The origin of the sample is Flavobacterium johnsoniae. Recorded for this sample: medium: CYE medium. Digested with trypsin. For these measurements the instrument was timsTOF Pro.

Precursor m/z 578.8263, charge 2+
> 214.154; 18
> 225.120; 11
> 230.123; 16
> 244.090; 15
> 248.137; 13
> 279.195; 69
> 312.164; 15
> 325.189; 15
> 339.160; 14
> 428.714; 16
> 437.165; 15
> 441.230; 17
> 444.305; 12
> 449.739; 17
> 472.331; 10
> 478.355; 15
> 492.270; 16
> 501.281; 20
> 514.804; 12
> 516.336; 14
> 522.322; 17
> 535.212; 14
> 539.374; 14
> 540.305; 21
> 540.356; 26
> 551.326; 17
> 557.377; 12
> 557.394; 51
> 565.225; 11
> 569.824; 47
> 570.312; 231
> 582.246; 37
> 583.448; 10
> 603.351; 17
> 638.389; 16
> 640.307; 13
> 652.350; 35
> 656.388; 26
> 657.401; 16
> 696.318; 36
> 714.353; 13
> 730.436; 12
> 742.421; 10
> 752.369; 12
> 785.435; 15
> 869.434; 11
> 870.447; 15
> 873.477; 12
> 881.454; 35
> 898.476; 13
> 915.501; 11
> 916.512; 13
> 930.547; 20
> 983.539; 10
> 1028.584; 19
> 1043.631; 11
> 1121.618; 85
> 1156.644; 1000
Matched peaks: 214.154: a_2 | 225.120: b_2-NH3 | 279.195: y_4(2+) | 339.160: b_3-NH3 | 444.305: y_3 | 449.739: y_7-NH3(2+) | 514.804: y_8(2+) | 539.374: y_4-H2O | 540.356: y_4-NH3 | 557.394: y_4 | 569.824: parent-H2O(2+) | 570.312: parent-NH3(2+) | 582.246: b_5-H2O | 696.318: b_6-NH3 | 869.434: b_7 | 898.476: y_7-NH3 | 915.501: y_7 | 916.512: y_7 M+1 | 1028.584: y_8 | 1156.644: parent
Proposed peptide: QLNEDLRIR
Assignment confidence: 99%
Other possibilities: none
Modifications: none
Elemental formula: C48H85N17O16
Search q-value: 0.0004
From protein: Porin (SAMN05444388_101124, A0A1M5FVJ1)
Position in protein: 260-268
Measured neutral mass: 1155.638 Da